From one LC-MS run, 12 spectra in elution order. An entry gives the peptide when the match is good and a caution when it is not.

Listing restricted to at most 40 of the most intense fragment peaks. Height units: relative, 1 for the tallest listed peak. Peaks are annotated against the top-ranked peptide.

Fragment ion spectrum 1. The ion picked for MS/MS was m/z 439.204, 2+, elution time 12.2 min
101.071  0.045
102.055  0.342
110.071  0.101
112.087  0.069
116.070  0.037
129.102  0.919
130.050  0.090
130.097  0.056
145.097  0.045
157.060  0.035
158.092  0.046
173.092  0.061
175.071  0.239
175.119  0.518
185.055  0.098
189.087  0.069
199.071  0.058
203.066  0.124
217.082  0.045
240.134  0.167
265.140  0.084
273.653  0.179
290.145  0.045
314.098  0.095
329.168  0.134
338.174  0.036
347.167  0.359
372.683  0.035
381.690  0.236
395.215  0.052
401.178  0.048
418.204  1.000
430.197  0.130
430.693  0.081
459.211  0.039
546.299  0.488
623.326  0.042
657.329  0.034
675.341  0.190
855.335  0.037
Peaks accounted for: 175.12: y1 +R | 290.15: y2 +D | 347.17: y3 +G | 418.20: y4 +A | 546.30: y5 +K | 273.65: y5²⁺ | 675.34: y6 +E | 338.17: y6²⁺ | 381.69: y7²⁺ +S | 203.07: b2 +DS | 158.09: y1-NH3 | 401.18: y4-NH3 | 265.14: y5-NH3²⁺ | 657.33: y6-H2O | 329.17: y6-H2O²⁺ | 372.68: y7-H2O²⁺ | 185.06: b2-H2O | 314.10: b3-H2O | 175.07: a2 | 430.20: precursor-H2O²⁺ | 430.69: precursor-NH3²⁺ | 189.09: internal SE-CO | 199.07: internal SE-H2O | 217.08: internal SE | 102.06: imm(E) | 112.09: imm(R-NH3)
Proposed sequence: DSEKAGDR - confident
Calculated monoisotopic mass: 876.3937 Da; Intensity explained: 73%; Bond coverage: 7 of 7; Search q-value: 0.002; Protein match: 26S proteasome regulatory subunit 6A (PSMC3, P17980); Protein positions: 297-304; Specificity: one end was not made by the enzyme

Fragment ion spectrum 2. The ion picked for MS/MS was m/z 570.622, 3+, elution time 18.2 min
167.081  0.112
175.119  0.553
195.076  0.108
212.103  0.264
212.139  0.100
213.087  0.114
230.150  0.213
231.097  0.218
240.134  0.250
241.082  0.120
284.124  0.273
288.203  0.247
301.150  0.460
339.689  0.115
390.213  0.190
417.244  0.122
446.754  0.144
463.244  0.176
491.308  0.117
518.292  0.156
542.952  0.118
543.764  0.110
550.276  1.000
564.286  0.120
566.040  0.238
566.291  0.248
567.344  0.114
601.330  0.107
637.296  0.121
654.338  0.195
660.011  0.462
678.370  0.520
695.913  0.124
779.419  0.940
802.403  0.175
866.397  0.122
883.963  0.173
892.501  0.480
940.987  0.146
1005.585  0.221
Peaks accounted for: 175.12: y1 +R | 288.20: y2 +I | 417.24: y3 +E | 518.29: y4 +T | 866.40: y7 +SNM(ox) | 601.33: y5-CH4SO | 802.40: y7-CH4SO | 241.08: b2-H2O | 231.10: a2 | 564.29: precursor-H2O³⁺
Proposed sequence: EENTKLKSNM(ox)TEIR isolated at M+1 - probable
Calculated monoisotopic mass: 1707.8461 Da; Intensity explained: 20%; Bond coverage: 5 of 13; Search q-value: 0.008

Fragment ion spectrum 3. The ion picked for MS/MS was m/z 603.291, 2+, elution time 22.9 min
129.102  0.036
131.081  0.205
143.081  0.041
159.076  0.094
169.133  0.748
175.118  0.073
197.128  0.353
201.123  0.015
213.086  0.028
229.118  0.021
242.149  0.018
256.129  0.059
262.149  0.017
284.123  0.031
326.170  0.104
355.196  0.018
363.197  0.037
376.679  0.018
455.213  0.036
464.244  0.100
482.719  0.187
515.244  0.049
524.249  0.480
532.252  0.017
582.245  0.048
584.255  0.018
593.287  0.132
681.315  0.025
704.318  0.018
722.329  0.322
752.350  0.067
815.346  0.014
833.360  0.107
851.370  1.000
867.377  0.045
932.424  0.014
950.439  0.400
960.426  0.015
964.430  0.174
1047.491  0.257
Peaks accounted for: 175.12: y1 +R | 582.25: y4 +GKC(cys) | 681.32: y5 +V | 752.35: y6 +A | 376.68: y6²⁺ | 867.38: y7 +D | 964.43: y8 +P | 482.72: y8²⁺ | 532.25: y9²⁺ +V | 143.08: b2 +AA | 242.15: b3 +V
Proposed sequence: AAVPDAVGKC(cys)R - possible

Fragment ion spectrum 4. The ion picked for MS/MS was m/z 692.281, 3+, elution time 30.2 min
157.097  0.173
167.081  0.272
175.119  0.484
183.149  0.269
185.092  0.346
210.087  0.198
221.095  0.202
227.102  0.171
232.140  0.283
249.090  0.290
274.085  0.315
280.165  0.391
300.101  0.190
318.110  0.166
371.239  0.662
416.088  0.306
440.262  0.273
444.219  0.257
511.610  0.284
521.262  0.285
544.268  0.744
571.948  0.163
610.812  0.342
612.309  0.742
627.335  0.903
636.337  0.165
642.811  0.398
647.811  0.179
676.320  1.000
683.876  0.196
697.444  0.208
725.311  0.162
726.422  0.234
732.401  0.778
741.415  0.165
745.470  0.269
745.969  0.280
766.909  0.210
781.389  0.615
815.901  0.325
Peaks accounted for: 175.12: y1 +R | 371.24: y3 +PV | 725.31: y13²⁺ | 249.09: b2 +M(ox)T | 416.09: b3 +S(ph) | 440.26: y4-H3PO4 | 726.42: y7-H3PO4 | 647.81: y12-H3PO4²⁺ | 676.32: y13-H3PO4²⁺ | 781.39: y15-H3PO4²⁺ | 185.09: b2-CH4SO | 318.11: b3-H3PO4 | 221.10: a2
Proposed sequence: M(ox)TS(ph)PIGS(ph)GSEKSAKS(ph)PVR - possible; alternatively M(ox)TS(ph)PIGSGS(ph)EKSAKS(ph)PVR - unlikely
The fragments leave the site open.
Protein match: Neurofilament protein (NF220, Q25388); Protein positions: 715-732

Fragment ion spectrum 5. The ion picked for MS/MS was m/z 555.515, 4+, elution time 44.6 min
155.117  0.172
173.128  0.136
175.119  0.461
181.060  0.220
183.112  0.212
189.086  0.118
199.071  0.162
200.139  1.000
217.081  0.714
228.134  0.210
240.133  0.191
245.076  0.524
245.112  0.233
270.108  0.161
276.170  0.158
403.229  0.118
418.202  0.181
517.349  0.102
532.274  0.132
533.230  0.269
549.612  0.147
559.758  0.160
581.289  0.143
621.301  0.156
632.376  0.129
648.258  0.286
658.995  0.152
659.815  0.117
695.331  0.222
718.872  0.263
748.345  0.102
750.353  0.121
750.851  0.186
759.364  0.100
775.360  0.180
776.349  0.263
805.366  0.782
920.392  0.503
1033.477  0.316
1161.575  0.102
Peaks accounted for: 175.12: y1 +R | 418.20: y3 +NQ(deam) | 533.23: y4 +D | 648.26: y5 +D | 776.35: y6 +K | 559.76: y9²⁺ +DNL | 659.82: y11²⁺ +TV | 695.33: y12²⁺ +A | 759.36: y13²⁺ +Q | 621.30: y16³⁺ +SEK | 659.00: y17³⁺ +I | 245.08: b2 +DE | 750.35: y13-H2O²⁺ | 750.85: y13-NH3²⁺ | 217.08: a2
Proposed sequence: DEISEKQATVDNLKDDNQ(deam)R - possible; alternatively DEISEKQATVDNLKDDN(deam)QR - possible
The fragments leave the site open.
Protein match: Kinesin heavy chain (P21613); Protein positions: 719-737

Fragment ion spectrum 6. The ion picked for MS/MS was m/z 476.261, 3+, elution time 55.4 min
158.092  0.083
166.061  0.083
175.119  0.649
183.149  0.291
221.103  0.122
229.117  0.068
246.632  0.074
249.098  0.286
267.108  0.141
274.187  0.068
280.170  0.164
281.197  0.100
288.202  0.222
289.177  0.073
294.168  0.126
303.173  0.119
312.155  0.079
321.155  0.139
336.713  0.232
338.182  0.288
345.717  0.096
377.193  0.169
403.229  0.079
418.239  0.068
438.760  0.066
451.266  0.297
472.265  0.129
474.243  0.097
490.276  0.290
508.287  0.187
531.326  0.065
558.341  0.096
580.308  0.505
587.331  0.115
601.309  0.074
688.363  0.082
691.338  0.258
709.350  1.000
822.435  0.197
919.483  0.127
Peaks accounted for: 175.12: y1 +R | 338.18: y2 +Y | 451.27: y3 +L | 580.31: y4 +E | 709.35: y5 +E | 822.44: y6 +I | 919.48: y7 +P | 267.11: b2 +EH | 508.29: b4 +KI | 303.17: b5²⁺ +P | 158.09: y1-NH3 | 321.16: y2-NH3 | 691.34: y5-H2O | 249.10: b2-H2O | 377.19: b3-H2O | 490.28: b4-H2O | 587.33: b5-H2O | 294.17: b5-H2O²⁺
Proposed sequence: EHKIPIEELYR - confident
Calculated monoisotopic mass: 1425.7616 Da; Intensity explained: 67%; Bond coverage: 8 of 10; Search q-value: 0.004; Protein match: Sodium/potassium-transporting ATPase subunit alpha (A4LAB2); Protein positions: 48-58; Specificity: one end was not made by the enzyme

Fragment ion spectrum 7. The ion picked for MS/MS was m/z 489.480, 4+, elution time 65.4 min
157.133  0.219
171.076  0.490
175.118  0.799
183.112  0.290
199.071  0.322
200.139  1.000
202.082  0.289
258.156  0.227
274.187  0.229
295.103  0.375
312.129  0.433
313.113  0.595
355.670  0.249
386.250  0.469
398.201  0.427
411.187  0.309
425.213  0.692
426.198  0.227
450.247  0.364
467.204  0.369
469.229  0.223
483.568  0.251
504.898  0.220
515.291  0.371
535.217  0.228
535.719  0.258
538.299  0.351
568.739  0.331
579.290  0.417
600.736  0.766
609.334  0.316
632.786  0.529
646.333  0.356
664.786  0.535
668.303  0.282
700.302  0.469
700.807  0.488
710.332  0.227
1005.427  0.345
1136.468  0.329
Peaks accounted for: 175.12: y1 +R | 450.25: y3 +KM(ox) | 579.29: y4 +E | 710.33: y5 +M | 355.67: y5²⁺ | 535.22: y8²⁺ +N(deam)DE | 600.74: y9²⁺ +M | 664.79: y10²⁺ +K | 700.30: y11²⁺ +A | 467.20: y11³⁺ | 504.90: y12³⁺ +L | 258.16: y2-CH4SO | 386.25: y3-CH4SO | 515.29: y4-CH4SO | 646.33: y5-CH4SO | 411.19: y6-H2O²⁺ | 1005.43: y8-CH4SO | 1136.47: y9-CH4SO | 568.74: y9-CH4SO²⁺ | 632.79: y10-CH4SO²⁺ | 668.30: y11-CH4SO²⁺ | 199.07: b2-NH3 | 312.13: b3-H2O | 313.11: b3-NH3 | 425.21: b4-H2O | 426.20: b4-NH3 | 538.30: b5-H2O | 609.33: b6-H2O | 200.14: internal AK | 202.08: internal SN | 535.72: y8²⁺ 13C | 700.81: y11²⁺ 13C
Proposed sequence: QSNILAKMN(deam)DEMEKM(ox)R - probable
Calculated monoisotopic mass: 1953.8958 Da; Intensity explained: 84%; Bond coverage: 9 of 15; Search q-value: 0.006

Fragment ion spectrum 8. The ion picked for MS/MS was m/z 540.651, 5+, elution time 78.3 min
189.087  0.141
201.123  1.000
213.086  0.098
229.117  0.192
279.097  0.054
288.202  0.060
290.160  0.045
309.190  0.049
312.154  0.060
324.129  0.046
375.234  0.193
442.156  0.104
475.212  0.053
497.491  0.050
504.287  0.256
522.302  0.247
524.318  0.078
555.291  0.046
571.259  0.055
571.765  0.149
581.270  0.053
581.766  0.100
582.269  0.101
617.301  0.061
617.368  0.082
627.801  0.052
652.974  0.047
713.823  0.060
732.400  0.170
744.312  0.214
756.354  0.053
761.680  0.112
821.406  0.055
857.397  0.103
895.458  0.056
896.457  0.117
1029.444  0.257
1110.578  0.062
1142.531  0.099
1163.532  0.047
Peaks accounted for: 288.20: y2 +LR | 375.23: y3 +S | 522.30: y4 +F | 744.31: y5 +C(cys) | 857.40: y6 +I | 1029.44: y8 +GD | 1142.53: y9 +L | 571.77: y9²⁺ | 821.41: y13²⁺ | 652.97: y16³⁺ +DAE | 761.68: y19³⁺ +PDN | 229.12: b2 +DL | 504.29: y4-H2O | 312.15: b3-H2O | 201.12: a2 | 189.09: internal TS | 213.09: internal PD | 442.16: internal PDND
Proposed sequence: DLTSPDNDAEKENKLGDIC(cys)FSLR - probable
Calculated monoisotopic mass: 2698.2214 Da; Intensity explained: 69%; Bond coverage: 11 of 22; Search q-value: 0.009; Protein match: Synaptotagmin (Q25393); Protein positions: 269-291

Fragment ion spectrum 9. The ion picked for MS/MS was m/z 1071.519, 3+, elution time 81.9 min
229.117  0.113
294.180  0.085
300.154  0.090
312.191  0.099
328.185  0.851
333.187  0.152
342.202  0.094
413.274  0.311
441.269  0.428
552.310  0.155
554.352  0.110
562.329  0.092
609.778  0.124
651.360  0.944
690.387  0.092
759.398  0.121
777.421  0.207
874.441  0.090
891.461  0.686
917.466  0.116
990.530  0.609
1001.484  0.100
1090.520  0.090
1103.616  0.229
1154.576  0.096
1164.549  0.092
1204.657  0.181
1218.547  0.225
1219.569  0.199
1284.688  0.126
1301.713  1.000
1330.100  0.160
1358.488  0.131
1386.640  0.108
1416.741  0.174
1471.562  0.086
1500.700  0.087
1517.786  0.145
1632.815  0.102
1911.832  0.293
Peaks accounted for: 333.19: y3 +GTR | 562.33: y5 +TK | 690.39: y6 +Q | 777.42: y7 +S | 891.46: y8 +N | 990.53: y9 +V | 1103.62: y10 +L | 552.31: y10²⁺ | 1204.66: y11 +T | 1301.71: y12 +P | 651.36: y12²⁺ | 1416.74: y13 +D | 1517.79: y14 +T | 759.40: y14²⁺ | 1632.82: y15 +D | 1090.52: y20²⁺ | 1154.58: y21²⁺ +K | 1330.10: y23²⁺ +C(cys)E | 1386.64: y24²⁺ +I | 1500.70: y26²⁺ +DI | 328.19: b3 +LVD | 441.27: b4 +I | 554.35: b5 +I | 1164.55: b9 | 1911.83: b16 | 874.44: y8-NH3 | 1284.69: y12-NH3 | 413.27: a4 | 229.12: internal DI | 294.18: internal PTL-H2O | 312.19: internal PTL | 342.20: internal DII
Proposed sequence: LVDIIC(cys)EKMSESLDTDPTLVNSQTKGTR - probable
Calculated monoisotopic mass: 3211.5411 Da; Intensity explained: 88%; Bond coverage: 19 of 27; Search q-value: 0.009

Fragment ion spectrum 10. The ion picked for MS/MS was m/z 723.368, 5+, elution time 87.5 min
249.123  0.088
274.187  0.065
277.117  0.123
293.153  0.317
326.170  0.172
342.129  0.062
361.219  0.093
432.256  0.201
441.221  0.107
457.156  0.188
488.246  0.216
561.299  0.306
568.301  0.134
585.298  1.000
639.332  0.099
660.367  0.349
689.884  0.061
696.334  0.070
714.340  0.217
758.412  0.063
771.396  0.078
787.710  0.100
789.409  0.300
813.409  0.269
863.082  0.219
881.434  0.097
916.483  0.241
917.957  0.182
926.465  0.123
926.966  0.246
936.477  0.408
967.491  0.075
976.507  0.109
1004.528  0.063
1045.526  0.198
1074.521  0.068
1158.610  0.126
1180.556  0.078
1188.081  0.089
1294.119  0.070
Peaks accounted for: 488.25: y4 | 585.30: y5 +P | 293.15: y5²⁺ | 714.34: y6 +E | 813.41: y7 +V | 1188.08: b20²⁺ | 1294.12: b22²⁺ +PD | 863.08: b22³⁺ | 696.33: y6-H2O | 326.17: internal PDI
Proposed sequence: NLPVKFYIDESEEKEHLMTAPDIVVEPPSER isolated at M+1 - possible

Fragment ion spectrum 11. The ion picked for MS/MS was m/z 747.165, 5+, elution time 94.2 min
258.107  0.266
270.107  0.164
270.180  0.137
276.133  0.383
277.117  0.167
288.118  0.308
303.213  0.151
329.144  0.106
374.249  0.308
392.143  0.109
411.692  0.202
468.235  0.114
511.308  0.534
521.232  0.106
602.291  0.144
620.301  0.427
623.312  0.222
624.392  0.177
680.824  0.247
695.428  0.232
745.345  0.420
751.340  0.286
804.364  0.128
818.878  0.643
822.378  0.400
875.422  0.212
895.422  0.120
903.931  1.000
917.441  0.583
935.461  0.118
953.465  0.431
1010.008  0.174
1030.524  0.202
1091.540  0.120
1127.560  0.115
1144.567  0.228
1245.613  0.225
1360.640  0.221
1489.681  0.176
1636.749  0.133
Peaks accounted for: 303.21: y2 +KR | 374.25: y3 +A | 511.31: y4 +H | 624.39: y5 +I | 695.43: y6 +A | 917.44: y7 +C(cys) | 1030.52: y8 +L | 1144.57: y9 +N | 1245.61: y10 +T | 623.31: y10²⁺ | 1360.64: y11 +D | 680.82: y11²⁺ | 1489.68: y12 +E | 745.35: y12²⁺ | 1636.75: y13 +F | 818.88: y13²⁺ | 875.42: y14²⁺ +L | 903.93: y15²⁺ +G | 953.47: y16²⁺ +V | 1010.01: y17²⁺ +L | 1091.54: y18²⁺ +Y | 276.13: b2 +FQ | 521.23: b5 +SSA | 620.30: b6 +V | 751.34: b7 +M | 822.38: b8 +A | 935.46: b9 +L | 895.42: y15-NH3²⁺ | 602.29: b6-H2O | 804.36: b8-H2O | 258.11: internal QE | 270.11: internal EAS-H2O | 270.18: internal LVG | 277.12: internal FE | 288.12: internal EAS | 329.14: internal QEA | 392.14: internal FED
Proposed sequence: FQSSAVMALQEASEAYLVGLFEDTNLC(cys)AIHAKR - probable
Calculated monoisotopic mass: 3730.7793 Da; Intensity explained: 96%; Bond coverage: 23 of 32; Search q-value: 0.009

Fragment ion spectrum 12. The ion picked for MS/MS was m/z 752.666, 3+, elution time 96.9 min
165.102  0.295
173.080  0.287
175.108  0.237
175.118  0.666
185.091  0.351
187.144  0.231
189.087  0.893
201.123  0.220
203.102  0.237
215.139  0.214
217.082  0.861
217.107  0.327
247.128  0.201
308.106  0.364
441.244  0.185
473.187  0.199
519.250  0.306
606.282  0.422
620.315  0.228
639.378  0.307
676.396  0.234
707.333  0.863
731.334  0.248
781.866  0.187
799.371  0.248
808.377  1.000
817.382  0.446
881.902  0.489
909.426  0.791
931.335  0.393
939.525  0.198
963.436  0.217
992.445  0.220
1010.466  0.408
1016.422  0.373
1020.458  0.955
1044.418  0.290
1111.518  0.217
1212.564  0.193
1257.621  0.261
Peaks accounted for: none made
Proposed sequence: no reliable match

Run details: The study covers Homo sapiens and Doryteuthis pealeii. Digestion enzyme: trypsin. Spectra from Orbitrap Exploris 480, fragmentation method HCD.